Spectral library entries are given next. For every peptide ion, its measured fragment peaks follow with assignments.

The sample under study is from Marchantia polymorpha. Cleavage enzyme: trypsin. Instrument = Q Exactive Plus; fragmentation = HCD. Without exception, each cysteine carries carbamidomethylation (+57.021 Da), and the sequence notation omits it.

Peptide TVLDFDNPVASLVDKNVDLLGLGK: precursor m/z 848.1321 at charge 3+
101.071=5 120.080=9 [immonium F] 128.106=3 129.101=6 [y1-H2O] 136.074=2
147.112=2 [y1] 173.127=100 [a2] 183.112=3 [b2-H2O] 197.127=2 [internal PV] 201.122=60 [b2]
204.133=9 [y2] 229.117=6 [internal LD] 235.105=2 [internal DF-CO] 263.101=2 [internal DF] 314.205=5 [b3]
317.216=3 [y3] 374.237=14 [y4] 429.231=3 [b4] 487.320=6 [y5] 491.211=2 [internal LDFD]
492.169=2 [internal DFDN] 600.405=6 [y6] 605.248=3 715.425=4 [y7] 771.444=6 [y15^2]
869.503=26 [y17^2] 926.522=12 [y18^2] 928.545=4 [y9] 984.038=11 [y19^2] 1056.638=4 [y10]
1057.575=15 [y20^2] 1106.567=2 [y21-NH3^2] 1115.081=21 [y21^2] 1163.116=4 [y22-NH3^2] 1171.630=34 [y22^2]
1270.731=6 [y12] 1383.811=3 [y13] 1470.845=7 [y14] 1541.870=5 [y15] 1737.971=2
Posterior probability: 0.99